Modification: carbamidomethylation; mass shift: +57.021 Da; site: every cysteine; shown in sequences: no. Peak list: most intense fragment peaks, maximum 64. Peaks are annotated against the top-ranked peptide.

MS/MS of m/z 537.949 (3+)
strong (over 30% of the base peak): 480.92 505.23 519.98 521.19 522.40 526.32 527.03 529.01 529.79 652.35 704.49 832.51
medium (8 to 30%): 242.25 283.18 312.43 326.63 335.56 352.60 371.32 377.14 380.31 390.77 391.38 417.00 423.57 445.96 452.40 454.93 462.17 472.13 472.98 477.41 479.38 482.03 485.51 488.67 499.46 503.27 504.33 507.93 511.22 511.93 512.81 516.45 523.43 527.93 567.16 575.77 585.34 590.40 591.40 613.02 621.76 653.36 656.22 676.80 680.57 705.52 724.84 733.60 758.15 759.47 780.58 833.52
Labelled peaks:
462.17	y4
590.40	y5
704.49	y6
832.51	y7
417.00	y7²⁺
480.92	y8²⁺
371.32	b3
652.35	b6
780.58	b7
390.77	b7²⁺
454.93	b8²⁺
511.93	b9²⁺
242.25	y2-H2O
733.60	b13²⁺ or y13-H2O²⁺
653.36	b6 isotope
705.52	y6 isotope
833.52	y7 isotope
First choice: QELPALQQNQSDLK
ID confidence: 0.90
Alternative assignments: none in contention
Share of listed intensity explained: 28%
Cleavages seen: 6 of 13
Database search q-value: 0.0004
Protein: Actin cross-linking family 7 (Macf1, B1ARU4)
Position in protein: 3607-3620
Species: Mus musculus
Residues the ladder does not order: Q1-L3, P4-L6, S11-K14

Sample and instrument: Species sampled: Mus musculus. Part of a tissue atlas of mouse protein expression and phosphorylation across nine tissues. These runs hold brain protein expression profiled by GeLC-MS, with 12 gel slices, and testis phosphoproteome profiled by SCX fractionation and IMAC enrichment, with 12 fractions each injected twice. The sample: run type: fraction series; material: brain; extract: whole proteome, in-gel tryptic digest; fraction: 1. Proteins were cut into peptides with trypsin. Mass spectrometer LTQ Orbitrap, fragmentation CID. Fragments were measured at unit resolution, so match them within 0.5 m/z.